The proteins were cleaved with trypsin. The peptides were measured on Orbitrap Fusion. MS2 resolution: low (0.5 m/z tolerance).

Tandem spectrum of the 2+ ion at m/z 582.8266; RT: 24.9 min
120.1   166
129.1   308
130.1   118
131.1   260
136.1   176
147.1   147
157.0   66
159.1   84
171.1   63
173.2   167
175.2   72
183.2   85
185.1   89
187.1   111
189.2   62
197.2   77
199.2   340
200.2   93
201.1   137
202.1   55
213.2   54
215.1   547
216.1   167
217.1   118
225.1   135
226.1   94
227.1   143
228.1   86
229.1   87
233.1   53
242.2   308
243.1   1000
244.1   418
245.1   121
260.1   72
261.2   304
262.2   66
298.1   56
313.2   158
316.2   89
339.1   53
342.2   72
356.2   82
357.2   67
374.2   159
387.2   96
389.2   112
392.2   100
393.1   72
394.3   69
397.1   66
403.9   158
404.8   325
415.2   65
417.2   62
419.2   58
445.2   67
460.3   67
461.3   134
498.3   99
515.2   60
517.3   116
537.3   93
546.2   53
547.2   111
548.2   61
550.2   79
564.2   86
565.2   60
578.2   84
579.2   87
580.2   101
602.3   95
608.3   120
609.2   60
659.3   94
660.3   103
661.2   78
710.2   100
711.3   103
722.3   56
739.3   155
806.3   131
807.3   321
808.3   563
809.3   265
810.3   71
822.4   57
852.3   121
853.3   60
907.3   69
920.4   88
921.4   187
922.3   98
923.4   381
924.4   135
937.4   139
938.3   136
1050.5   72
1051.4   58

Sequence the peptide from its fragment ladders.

Precursor (2+) at m/z 582.8266: neutral mass 1163.639 Da.

y series, read from the C-terminus, beginning at water plus a proton (19.018):
y1 147.1: +128.1 = K/Q
y2 261.2: +114.1 = N
y3 374.2: +113.0 = L/I
y4 537.3: +163.1 = Y
y5 608.3: +71.0 = A
y6 739.3: +131.0 = M
y7 852.3: +113.0 = L/I
y8 923.4: +71.1 = A
Mass difference, last y ion to MH+: 241.2 = a gap consistent with K/Q + L/I

b fragments, read from the N-terminus, starting with one proton (1.007):
b2 242.2: +241.2 = a gap consistent with K/Q + L/I
b3 313.2: +71.0 = A

Reading, N- to C-terminus: (241.2 Da)ALMAYLN(K/Q) (unresolved stretches are given as masses). Any L could be I.

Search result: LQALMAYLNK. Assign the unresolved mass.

241.2 Da is LQ, whose residues add up to 241.143.
Its calculated mass is 1163.637 Da, and the precursor gives 1163.639.

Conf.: near certain, 99%
Assignments: 129.1 y1-H2O+ | 136.1 imm. Y | 147.1 y1+ | 225.1 b2-NH3+ | 242.2 b2+ | 243.1 y2-H2O+ | 261.2 y2+ | 313.2 b3+ | 356.2 y3-H2O+ | 374.2 y3+ | 537.3 y4+ | 608.3 y5+ | 609.2 y5+ iso1 | 722.3 y6-NH3+ | 739.3 y6+ | 852.3 y7+ | 853.3 y7+ iso1 | 923.4 y8+ | 924.4 y8+ iso1